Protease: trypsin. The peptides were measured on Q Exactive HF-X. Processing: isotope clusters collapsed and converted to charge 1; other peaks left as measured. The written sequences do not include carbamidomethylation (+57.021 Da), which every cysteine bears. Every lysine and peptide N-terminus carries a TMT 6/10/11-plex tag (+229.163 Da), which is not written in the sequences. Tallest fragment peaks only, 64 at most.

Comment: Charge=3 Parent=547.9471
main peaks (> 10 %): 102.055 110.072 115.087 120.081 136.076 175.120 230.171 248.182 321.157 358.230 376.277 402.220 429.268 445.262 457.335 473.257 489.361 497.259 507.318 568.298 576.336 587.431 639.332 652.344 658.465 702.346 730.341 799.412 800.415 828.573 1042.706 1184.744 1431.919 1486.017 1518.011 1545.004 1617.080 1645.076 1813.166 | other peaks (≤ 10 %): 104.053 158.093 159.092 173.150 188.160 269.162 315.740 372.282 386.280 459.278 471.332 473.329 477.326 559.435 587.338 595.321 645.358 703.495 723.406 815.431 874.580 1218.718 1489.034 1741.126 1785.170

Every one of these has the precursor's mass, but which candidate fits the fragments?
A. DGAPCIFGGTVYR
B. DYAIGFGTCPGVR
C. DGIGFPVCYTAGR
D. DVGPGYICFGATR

Candidate A: DGAPCIFGGTVYR.

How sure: 0.99
Peak labels: b3 = 473.257 | F immonium = 120.081 | tag ion = 230.171 | y6 = 652.344 | b5 = 730.341 | y1 = 175.120 | a3 = 445.262 | a5 = 702.346 | y7 = 799.412 | y2-NH3 = 321.157 | b2 = 402.220 | Y immonium = 136.076 | y5 = 595.321 | y1-NH3 = 158.093